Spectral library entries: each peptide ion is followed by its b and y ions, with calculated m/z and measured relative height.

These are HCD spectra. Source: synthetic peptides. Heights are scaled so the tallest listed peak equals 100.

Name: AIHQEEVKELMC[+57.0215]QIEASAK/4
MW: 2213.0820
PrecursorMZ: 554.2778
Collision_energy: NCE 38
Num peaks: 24
147.113 33 y1
185.128 4 b2
218.150 30 y2
305.182 43 y3
322.187 35 b3
354.669 1 b6++
376.219 51 y4
450.246 17 b4
468.251 2 b8++
505.262 100 y5
532.772 27 b9++
579.289 20 b5
589.314 30 b10++
618.346 48 y6
640.305 5 y11++
654.834 7 b11++
708.331 41 b6
734.850 1 b12++
746.404 9 y7
807.400 58 b7
906.435 4 y8
935.495 5 b8
1064.537 5 b9
1177.621 5 b10

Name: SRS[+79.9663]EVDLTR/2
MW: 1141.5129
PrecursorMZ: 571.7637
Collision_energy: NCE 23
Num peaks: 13
175.119 30 y1
244.140 19 b2
276.167 11 y2
389.251 100 y3
411.139 20 b3
504.278 45 y4
603.346 19 y5
639.250 28 b5
732.389 27 y6
754.277 100 b6
867.361 18 b7
899.387 39 y7
968.408 11 b8

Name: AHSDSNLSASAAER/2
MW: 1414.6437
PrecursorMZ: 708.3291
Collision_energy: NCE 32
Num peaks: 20
175.119 9 y1
209.103 100 b2
296.135 14 b3
304.162 2 y2
375.199 3 y3
411.162 7 b4
446.236 3 y4
498.194 3 b5
533.268 7 y5
604.305 7 y6
612.237 5 b6
672.811 28 y13++
691.337 37 y7
725.321 6 b7
804.421 10 y8
812.353 2 b8
918.464 8 y9
1005.496 18 y10
1120.523 20 y11
1207.555 75 y12

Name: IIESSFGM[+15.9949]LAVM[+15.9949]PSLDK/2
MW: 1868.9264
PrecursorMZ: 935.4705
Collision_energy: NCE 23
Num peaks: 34
147.113 4 y1
227.175 17 b2
262.140 10 y2
356.218 13 b3
375.224 4 y3
443.250 5 b4
462.256 2 y4
530.282 4 b5
559.309 100 y5
670.833 3 y12++
677.350 7 b6
706.344 55 y6
714.349 3 y13++
734.372 4 b7
757.865 14 y14++
805.412 27 y7
822.386 31 y15++
876.450 32 y8
878.928 7 y16++
881.407 11 b8
989.534 21 y9
994.491 15 b9
1065.529 14 b10
1136.569 12 y10
1164.597 20 b11
1193.590 45 y11
1311.632 38 b12
1340.659 26 y12
1427.691 14 y13
1495.717 1 b14
1514.723 17 y14
1608.801 2 b15
1643.766 12 y15
1723.828 1 b16

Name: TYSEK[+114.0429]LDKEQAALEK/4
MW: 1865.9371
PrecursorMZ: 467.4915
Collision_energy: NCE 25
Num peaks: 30
147.113 15 y1
195.123 1 y3++
230.642 2 y4++
265.118 36 b2
266.160 1 y5++
276.155 9 y2
352.150 4 b3
362.169 2 b5++
389.239 23 y3
418.711 2 b6++
446.217 3 b10+++
458.759 18 y8++
460.277 28 y4
462.924 14 y11+++
481.193 2 b4
505.939 5 y12+++
516.272 82 y9++
531.314 21 y5
534.949 100 y13+++
572.814 60 y10++
589.304 30 y14+++
604.793 2 b9++
659.372 8 y6
668.823 3 b10++
693.883 23 y11++
723.331 3 b5
758.404 5 y12++
788.415 9 y7
801.920 5 y13++
836.415 2 b6

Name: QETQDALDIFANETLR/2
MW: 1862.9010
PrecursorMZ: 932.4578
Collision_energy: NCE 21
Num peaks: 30
175.119 13 y1
258.108 25 b2
288.203 6 y2
359.156 11 b3
389.251 13 y3
487.215 9 b4
518.293 12 y4
602.242 14 b5
632.336 27 y5
673.279 15 b6
703.373 53 y6
753.383 3 y13++
786.363 17 b7
803.907 10 y14++
850.442 100 y7
868.429 2 y15++
901.390 18 b8
963.526 33 y8
1014.474 17 b9
1078.553 68 y9
1161.542 7 b10
1191.637 33 y10
1232.579 4 b11
1262.674 21 y11
1346.622 1 b12
1377.701 18 y12
1475.665 2 b13
1505.759 7 y13
1606.807 13 y14
1689.797 1 b15

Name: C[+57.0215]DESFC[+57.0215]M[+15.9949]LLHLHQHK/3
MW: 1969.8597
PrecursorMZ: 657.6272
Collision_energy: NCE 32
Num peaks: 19
147.113 28 y1
276.065 100 b2
284.172 41 y2
400.220 11 y6++
405.107 46 b3
412.230 14 y3
492.139 12 b4
513.304 5 y8++
549.289 49 y4
586.821 18 y9++
662.373 42 y5
666.837 68 y10++
740.371 48 y11++
783.887 83 y12++
799.432 69 y6
848.408 56 y13++
905.922 28 y14++
912.516 27 y7
1025.600 14 y8